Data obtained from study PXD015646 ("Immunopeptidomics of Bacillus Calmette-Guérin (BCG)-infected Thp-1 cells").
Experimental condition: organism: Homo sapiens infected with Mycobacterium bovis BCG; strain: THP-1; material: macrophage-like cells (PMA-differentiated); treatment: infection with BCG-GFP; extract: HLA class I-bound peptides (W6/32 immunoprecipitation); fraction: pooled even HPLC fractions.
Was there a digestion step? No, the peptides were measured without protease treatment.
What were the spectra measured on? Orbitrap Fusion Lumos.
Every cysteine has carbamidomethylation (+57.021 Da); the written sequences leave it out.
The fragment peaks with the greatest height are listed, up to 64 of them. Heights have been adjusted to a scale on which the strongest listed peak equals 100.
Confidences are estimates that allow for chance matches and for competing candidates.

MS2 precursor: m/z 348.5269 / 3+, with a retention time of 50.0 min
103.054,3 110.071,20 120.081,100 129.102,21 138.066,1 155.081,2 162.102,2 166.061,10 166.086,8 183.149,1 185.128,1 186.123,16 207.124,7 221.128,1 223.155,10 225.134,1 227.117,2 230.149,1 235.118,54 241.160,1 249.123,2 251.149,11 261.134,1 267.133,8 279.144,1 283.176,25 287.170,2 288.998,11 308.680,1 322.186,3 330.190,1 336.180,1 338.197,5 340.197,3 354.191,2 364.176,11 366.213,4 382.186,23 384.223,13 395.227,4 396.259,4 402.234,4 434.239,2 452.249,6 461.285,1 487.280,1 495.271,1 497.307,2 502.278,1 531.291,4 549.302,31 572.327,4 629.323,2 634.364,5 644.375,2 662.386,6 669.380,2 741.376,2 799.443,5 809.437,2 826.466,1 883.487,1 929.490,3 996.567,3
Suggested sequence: FPHLPGKTF (0.99)
Share of listed intensity explained: 77%
Neutral mass: 1042.559 Da
Order not shown by the fragments: F1-P2
Labelled peaks:
103.054,3[?] 110.071,20[imm(H)] 120.081,100[imm(F)] 129.102,21[?] 138.066,1[?] 155.081,2[int(PG)] 162.102,2[?] 166.061,10[?] 166.086,8[y1] 183.149,1[?] 185.128,1[?] 186.123,16[int(GK)] 207.124,7[int(PH-CO)] 221.128,1[?] 223.155,10[int(HL-CO)] 225.134,1[?] 227.117,2[b2-H2O] 230.149,1[int(KT)] 235.118,54[int(PH)] 241.160,1[?] 249.123,2[y2-H2O] 251.149,11[int(HL)] 261.134,1[?] 267.133,8[y2] 279.144,1[?] 283.176,25[int(PGK)] 287.170,2[int(GKT)] 288.998,11[?] 308.680,1[?] 322.186,3[?] 330.190,1[?] 336.180,1[?] 338.197,5[?] 340.197,3[?] 354.191,2[a3] 364.176,11[b3-H2O] 366.213,4[?] 382.186,23[b3] 384.223,13[int(PGKT)] 395.227,4[y3] 396.259,4[int(LPGK)] 402.234,4[?] 434.239,2[y4-H2O] 452.249,6[y4] 461.285,1[?] 487.280,1[?] 495.271,1[b4] 497.307,2[?] 502.278,1[int(PHLPG)] 531.291,4[y5-H2O] 549.302,31[y5] 572.327,4[?] 629.323,2[?] 634.364,5[?] 644.375,2[y6-H2O] 662.386,6[y6] 669.380,2[?] 741.376,2[?] 799.443,5[y7] 809.437,2[?] 826.466,1[?] 883.487,1[?] 929.490,3[?] 996.567,3[?]